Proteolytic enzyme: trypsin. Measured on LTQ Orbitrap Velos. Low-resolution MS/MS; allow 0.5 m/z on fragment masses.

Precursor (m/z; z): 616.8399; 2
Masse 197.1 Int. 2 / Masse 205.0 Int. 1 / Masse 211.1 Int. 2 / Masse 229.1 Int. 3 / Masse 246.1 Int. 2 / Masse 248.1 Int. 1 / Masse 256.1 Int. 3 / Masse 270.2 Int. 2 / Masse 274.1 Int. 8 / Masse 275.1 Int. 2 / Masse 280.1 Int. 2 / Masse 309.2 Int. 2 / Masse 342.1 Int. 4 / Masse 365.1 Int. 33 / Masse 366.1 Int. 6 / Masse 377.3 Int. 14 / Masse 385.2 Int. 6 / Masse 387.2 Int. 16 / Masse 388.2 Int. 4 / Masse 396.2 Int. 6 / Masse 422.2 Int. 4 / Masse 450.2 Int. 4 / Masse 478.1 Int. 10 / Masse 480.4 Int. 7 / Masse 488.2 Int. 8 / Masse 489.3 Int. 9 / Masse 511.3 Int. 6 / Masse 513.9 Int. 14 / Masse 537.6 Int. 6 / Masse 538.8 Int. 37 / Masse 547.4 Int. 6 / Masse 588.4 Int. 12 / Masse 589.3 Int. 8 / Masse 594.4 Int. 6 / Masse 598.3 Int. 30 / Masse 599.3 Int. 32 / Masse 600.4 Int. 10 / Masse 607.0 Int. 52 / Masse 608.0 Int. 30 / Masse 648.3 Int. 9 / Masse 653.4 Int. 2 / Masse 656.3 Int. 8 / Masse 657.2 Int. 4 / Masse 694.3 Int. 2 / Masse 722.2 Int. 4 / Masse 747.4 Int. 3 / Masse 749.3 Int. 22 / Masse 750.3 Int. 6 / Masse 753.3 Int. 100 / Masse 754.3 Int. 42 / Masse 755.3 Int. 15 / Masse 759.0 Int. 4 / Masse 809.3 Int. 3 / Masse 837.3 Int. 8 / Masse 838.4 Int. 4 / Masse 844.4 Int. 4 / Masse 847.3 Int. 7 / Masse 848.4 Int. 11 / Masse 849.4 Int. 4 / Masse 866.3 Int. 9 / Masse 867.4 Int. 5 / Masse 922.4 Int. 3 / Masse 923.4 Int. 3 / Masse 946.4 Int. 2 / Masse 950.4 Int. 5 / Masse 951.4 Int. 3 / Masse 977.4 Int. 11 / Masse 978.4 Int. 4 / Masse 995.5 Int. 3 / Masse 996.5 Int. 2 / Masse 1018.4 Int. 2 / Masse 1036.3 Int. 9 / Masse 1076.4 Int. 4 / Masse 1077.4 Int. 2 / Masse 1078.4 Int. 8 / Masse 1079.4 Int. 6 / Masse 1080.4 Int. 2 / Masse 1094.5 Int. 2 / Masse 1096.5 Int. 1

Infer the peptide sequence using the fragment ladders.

Precursor: m/z 616.8399; charge: 2+; neutral mass: 1231.665 Da.

y series | from C-terminus | start H2O + H+ (19.018):
y(n) 396.2: +377.2 = a gap of unknown composition
y(n) 511.3: +115.1 = D
y(n) 648.3: +137.0 = H
y(n) 749.3: +101.0 = T
y(n) 848.4: +99.1 = V
y(n) 977.4: +129.0 = E
y(n) 1076.4: +99.0 = V
Step from the last y ion to MH+: 156.3 = a gap, perhaps R, or G + V

b ladder (N-terminus first), start = proton (1.007):
b(n) 256.1: +255.1 = a gap, perhaps R + V
b(n) 385.2: +129.1 = E
b(n) 722.2: +337.0 = a gap of unknown composition
b(n) 837.3: +115.1 = D
b(n) 950.4: +113.1 = L/I
b(n) 1078.4: +128.0 = K/Q
From: last b ion; to: whole peptide (MH+ - H2O); difference: 136.3 = a gap of unknown composition

Reading, N- to C-terminus: (156.3 Da)VEVTHDL(K/Q)(136.3 Da) (unresolved stretches are given as masses). Mass does not tell L from I, so L stands for either.

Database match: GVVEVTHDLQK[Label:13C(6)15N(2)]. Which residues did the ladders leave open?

156.3 Da is GV, whose residues add up to 156.090.
136.3 Da is K[Label:13C(6)15N(2)], whose residues add up to 136.109.
Total: 1231.665 Da calculated, 1231.665 Da from the precursor.

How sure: 0.99
Interpreted peaks: b3 (256.1), b4 (385.2), y3 (396.2), y8++ (489.3), y4 (511.3), y9++ (538.8), y10++ (588.4), y5 (648.3), a7 (694.3), b7 (722.2), y6 (749.3), y6 iso1 (750.3), a8 (809.3), b8 (837.3), b8 iso1 (838.4), y7 (848.4), y7 iso1 (849.4), a9 (922.4), b9 (950.4), b9 iso1 (951.4), y8 (977.4), y8 iso1 (978.4), y9 (1076.4), y9 iso1 (1077.4), b10 (1078.4), b10 iso1 (1079.4)